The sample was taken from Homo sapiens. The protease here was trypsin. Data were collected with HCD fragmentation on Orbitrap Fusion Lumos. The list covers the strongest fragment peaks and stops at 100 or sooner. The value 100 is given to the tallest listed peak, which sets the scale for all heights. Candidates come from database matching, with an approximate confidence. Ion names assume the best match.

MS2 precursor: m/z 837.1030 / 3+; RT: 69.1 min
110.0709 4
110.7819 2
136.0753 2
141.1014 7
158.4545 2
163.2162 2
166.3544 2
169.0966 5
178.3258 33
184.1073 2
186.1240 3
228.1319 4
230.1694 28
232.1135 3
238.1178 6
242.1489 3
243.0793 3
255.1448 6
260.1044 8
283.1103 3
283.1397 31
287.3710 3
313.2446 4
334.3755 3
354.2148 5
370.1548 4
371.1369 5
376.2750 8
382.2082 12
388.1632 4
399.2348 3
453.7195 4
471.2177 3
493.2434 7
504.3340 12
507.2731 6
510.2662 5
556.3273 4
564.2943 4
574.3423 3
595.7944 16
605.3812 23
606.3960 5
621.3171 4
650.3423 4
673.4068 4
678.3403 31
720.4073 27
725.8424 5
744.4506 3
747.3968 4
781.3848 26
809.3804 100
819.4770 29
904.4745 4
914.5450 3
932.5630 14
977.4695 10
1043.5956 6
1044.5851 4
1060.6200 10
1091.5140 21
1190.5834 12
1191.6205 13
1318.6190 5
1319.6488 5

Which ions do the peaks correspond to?
imm(Y) 136.0753 | internal-PA-28 141.1014 | internal-PA 169.0966 | internal-VQ 228.1319 | cleaved tag 230.1694 | internal-QM-28 232.1135 | internal-QL 242.1489 | internal-QM 260.1044 | internal-PAN 283.1397 | internal-PANV 382.2082 | internal-QMQ 388.1632 | y3 504.3340 | b3 507.2731 | internal-PANVQ 510.2662 | internal-DTK[+229.1629]-18 556.3273 | b4 564.2943 | internal-DTK[+229.1629] 574.3423 | y4 605.3812 | b5 621.3171 | a6 650.3423 | internal-VDTK[+229.1629] 673.4068 | b6 678.3403 | y5 720.4073 | a7 781.3848 | b7 809.3804 | y6 819.4770 | y7-18 914.5450 | y7 932.5630 | b9 977.4695 | y8-17 1043.5956 | y8 1060.6200 | b10 1091.5140 | b11 1190.5834

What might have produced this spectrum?
  [+229.1629]-GGYGGGMPANVQMQLVDTK[+229.1629]AG [secure, 99%]

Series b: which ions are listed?
b3, b4, b5, b6, b7, b9, b10 and b11.

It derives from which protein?
CDC42 small effector protein 2 (CDC42SE2, Q9NRR3), residues 64 to 84.